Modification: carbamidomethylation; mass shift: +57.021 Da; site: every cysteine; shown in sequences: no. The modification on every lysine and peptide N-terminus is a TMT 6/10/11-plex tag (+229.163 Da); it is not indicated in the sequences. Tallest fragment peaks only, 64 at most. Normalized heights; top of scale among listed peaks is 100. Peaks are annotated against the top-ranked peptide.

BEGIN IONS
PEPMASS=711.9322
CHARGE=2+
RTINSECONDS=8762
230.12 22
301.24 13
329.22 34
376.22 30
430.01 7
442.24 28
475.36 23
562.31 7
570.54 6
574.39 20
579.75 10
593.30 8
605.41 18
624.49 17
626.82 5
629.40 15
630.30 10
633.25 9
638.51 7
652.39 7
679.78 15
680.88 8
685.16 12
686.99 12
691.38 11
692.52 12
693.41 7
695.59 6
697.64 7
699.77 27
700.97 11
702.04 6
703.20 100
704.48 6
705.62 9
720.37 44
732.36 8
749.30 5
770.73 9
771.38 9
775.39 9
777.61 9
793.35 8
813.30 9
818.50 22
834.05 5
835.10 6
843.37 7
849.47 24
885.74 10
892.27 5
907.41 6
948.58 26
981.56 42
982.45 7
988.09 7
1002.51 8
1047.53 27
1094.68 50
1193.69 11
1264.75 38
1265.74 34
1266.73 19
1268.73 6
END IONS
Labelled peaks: {"376.22": "y1", "475.36": "y2", "574.39": "y3", "818.50": "y5", "981.56": "y6", "1094.68": "y7", "329.22": "b1", "442.24": "b2", "605.41": "b3", "720.37": "b4", "849.47": "b5", "948.58": "b6", "1047.53": "b7", "301.24": "a1", "703.20": "precursor-H2O²⁺", "982.45": "y6+i"}
Possible sequences:
  VIYDEVVK (0.99)
Modified residues: only the fixed ones | Elemental formula: C61[13C]8H113N11[15N]2O18 | Calculated mass: 1421.8536 Da | Precursor mass error: -2.6 ppm | Explained intensity: 50% | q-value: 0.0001 | From protein: Tricarboxylate transport protein, mitochondrial (Slc25a1, P32089) | Taxon: Rattus norvegicus | Observed mass: 1421.850 Da | Residues whose order the peaks leave open: none

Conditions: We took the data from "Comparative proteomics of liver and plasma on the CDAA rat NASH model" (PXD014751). Organism(s): Rattus norvegicus. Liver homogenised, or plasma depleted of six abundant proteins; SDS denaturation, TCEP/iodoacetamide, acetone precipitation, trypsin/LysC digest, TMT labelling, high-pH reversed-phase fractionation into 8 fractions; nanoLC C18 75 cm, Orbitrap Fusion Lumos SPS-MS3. Experimental condition: strain: Han Wistar (RjHan:WI); time: 12 weeks on diet; diet: CDAA and CSAA animals mixed in one TMT plex. The protease used was trypsin. Instrument: Orbitrap Fusion Lumos, CID. Fragment tolerance: 0.5 m/z.